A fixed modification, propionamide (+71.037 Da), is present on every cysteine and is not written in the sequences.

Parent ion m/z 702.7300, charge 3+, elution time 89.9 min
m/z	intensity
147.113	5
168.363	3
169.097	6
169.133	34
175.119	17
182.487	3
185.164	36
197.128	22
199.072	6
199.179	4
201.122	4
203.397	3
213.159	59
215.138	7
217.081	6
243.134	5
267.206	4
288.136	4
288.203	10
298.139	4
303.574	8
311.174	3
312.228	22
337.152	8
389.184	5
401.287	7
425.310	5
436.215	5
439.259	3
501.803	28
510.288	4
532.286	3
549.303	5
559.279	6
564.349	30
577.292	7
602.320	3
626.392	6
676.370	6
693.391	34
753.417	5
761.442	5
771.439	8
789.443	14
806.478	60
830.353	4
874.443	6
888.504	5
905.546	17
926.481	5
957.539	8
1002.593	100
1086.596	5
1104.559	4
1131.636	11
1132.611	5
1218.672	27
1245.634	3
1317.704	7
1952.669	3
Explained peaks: 1002.593 -> y8 | 806.478 -> y6 | 213.159 -> b2 | 185.164 -> a2 | 693.391 -> y5 | 169.133 -> int(PV-CO) | 564.349 -> y4 | 501.803 -> y8++ | 1218.672 -> y10 | 197.128 -> int(PV) | 312.228 -> b3 | 175.119 -> y1 | 905.546 -> y7 | 789.443 -> b8 | 1131.636 -> y9 | 288.203 -> y2 | 771.439 -> b8-H2O | 957.539 -> b10-H2O | 401.287 -> y3 | 215.138 -> int(LE-CO) | 626.392 -> b7 | 217.081 -> int(SE) | 199.072 -> int(SE-H2O) | 676.370 -> y5-NH3 | 425.310 -> b4 | 243.134 -> int(LE) | 602.320 -> int(PVLEY)
Suggested sequence: VLVLGSGYVSEPVLEYLLR
Assignment confidence: near certain
Chemical formula: C99H160N22O28 | Mass error: -4.3 ppm | Share of listed intensity explained: 79% | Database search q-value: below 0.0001 | Source protein: Alpha-aminoadipic semialdehyde synthase, mitochondrial (AASS, A8E657) | Location: 483-501 | Species: Bos taurus | Neutral mass: 2105.168 Da | Residues whose order the peaks leave open: V1-L2, G5-G7

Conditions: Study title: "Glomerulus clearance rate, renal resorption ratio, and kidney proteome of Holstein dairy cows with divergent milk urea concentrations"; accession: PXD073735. The sample originates from Bos taurus. Proteins were cut into peptides with trypsin. Instrument = Q Exactive HF.